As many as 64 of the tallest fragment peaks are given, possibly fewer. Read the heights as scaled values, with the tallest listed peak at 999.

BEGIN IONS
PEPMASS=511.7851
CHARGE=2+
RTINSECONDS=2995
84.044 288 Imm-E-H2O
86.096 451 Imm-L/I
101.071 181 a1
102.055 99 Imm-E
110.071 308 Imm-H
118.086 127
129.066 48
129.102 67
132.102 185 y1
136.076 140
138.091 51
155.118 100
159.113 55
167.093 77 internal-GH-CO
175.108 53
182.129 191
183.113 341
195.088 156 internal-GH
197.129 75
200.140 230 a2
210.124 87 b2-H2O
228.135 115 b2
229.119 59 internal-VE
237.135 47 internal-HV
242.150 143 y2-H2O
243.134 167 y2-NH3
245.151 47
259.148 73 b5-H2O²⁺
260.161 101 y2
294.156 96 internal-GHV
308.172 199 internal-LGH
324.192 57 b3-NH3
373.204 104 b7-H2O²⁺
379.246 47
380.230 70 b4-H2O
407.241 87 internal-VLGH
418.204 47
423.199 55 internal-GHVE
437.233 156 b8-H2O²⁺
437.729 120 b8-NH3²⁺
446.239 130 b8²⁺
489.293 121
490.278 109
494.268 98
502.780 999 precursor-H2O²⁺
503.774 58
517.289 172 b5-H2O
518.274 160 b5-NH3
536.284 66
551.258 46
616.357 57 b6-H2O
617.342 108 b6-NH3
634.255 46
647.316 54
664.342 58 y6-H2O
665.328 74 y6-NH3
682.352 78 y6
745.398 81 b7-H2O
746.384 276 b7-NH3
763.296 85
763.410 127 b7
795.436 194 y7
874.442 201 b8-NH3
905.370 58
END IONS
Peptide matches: {"QVLGHVEQL": "99%"}
Modifications: none
Molecular formula: C45H75N13O14
Theoretical neutral mass: 1021.5556 Da
Precursor error: +0.0 ppm
Cleavages seen: 4 of 8
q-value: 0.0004
Protein match: Pleckstrin homology-like domain family B member 1 (PHLDB1, Q86UU1)
Location: 722-730
Species: Homo sapiens
Precursor neutral mass: 1021.556 Da

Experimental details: The sample was sourced from Homo sapiens. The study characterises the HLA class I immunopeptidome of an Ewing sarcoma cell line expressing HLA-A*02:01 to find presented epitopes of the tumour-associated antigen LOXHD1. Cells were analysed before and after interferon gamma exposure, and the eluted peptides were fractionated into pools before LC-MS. Conditions of this sample: run type: fraction series; strain: SK-N-MC expressing HLA-A*02:01; material: cells; health: Ewing sarcoma; treatment: interferon gamma; dose: 100 IU/mL; time: 24 h; extract: HLA class I peptides (bb7.2 immunoprecipitation); fraction: 7. Enzyme field: none; sample not digested. Acquisition details: instrument Orbitrap Fusion, fragmentation HCD.